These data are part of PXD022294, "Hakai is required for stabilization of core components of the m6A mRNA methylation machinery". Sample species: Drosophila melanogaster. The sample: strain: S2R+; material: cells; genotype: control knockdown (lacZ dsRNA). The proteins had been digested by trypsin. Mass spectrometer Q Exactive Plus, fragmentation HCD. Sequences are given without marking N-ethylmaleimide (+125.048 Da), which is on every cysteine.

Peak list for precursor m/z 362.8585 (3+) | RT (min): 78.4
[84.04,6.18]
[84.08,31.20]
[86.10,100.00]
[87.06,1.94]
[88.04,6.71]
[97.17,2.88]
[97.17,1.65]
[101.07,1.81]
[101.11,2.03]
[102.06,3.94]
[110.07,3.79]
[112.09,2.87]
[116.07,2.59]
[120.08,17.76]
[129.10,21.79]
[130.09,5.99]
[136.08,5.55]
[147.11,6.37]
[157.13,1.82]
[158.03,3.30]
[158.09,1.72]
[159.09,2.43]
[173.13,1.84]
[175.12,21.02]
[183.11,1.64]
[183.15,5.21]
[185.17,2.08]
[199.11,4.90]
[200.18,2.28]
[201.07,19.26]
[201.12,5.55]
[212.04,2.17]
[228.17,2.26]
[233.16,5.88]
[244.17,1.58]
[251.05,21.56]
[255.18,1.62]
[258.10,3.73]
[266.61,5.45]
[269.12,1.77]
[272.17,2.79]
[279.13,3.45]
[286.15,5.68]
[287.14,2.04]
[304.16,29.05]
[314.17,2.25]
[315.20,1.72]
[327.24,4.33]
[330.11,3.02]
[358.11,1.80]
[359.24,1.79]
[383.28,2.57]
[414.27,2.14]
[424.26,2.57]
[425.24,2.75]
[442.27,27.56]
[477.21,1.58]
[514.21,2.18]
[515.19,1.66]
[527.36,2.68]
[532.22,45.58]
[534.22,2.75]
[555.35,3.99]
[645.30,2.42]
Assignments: 175.12 y(1) | 304.16 y(2) | 532.22 y(3) | 266.61 y(3)(2+) | 645.30 y(4) | 228.17 b(2) | 327.24 b(3) | 442.27 b(4) | 555.35 b(5) | 158.09 y(1)-NH3 | 286.15 y(2)-H2O | 287.14 y(2)-NH3 | 514.21 y(3)-H2O | 515.19 y(3)-NH3 | 258.10 y(3)-NH3(2+) | 424.26 b(4)-H2O | 425.24 b(4)-NH3 | 101.11 a(1) | 200.18 a(2) | 414.27 a(4) | 527.36 a(5) | 314.17 internal-VVD | 330.11 internal-CE-CO | 358.11 internal-CE | 84.04 imm(E-H2O) | 84.08 imm(K-NH3) | 86.10 imm(L/I) | 88.04 imm(D) | 102.06 imm(E) | 112.09 imm(R-NH3)
Putative peptide: KVVDICER (prob. 99%)
Calculated mass: 1085.5539 Da
Explained intensity: 66%
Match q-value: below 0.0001
Taxon: Drosophila melanogaster
Measured neutral mass: 1085.554 Da
Residues the ladder does not order: K1-V2